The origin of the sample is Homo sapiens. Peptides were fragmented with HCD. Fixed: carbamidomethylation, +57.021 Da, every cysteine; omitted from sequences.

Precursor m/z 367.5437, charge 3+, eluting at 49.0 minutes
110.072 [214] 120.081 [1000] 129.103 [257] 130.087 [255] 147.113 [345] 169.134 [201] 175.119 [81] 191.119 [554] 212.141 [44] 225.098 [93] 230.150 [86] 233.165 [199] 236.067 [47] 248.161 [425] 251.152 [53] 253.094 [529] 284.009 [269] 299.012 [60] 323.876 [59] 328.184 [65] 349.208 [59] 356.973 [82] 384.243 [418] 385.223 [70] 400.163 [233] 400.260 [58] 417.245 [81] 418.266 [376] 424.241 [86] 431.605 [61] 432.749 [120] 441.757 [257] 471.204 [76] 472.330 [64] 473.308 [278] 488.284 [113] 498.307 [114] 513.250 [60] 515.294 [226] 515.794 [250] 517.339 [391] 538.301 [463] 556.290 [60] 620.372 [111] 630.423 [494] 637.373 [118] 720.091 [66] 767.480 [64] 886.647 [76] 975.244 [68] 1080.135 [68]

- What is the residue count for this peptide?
  The peptide has 10 residues.

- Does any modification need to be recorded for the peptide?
  None to report.

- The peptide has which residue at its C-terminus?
  Lysine, K.

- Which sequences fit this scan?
  AFDHLVGLTK (confident)

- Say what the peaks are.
  120.081,immonium F
191.119,a2
253.094,int. DH
630.423,y6
248.161,y2
384.243,y7^2+
517.339,y5
418.266,y4
147.113,y1
441.757,y8^2+
129.103,y1-H2O
130.087,y1-NH3
515.794,y9^2+ isotope
400.163,int. FDH
515.294,y9^2+
110.072,immonium H
432.749,y8-H2O^2+
225.098,int. DH-CO
230.150,y2-H2O
471.204,b4
767.480,y7
513.250,int. FDHL
400.260,y4-H2O
251.152,int. HL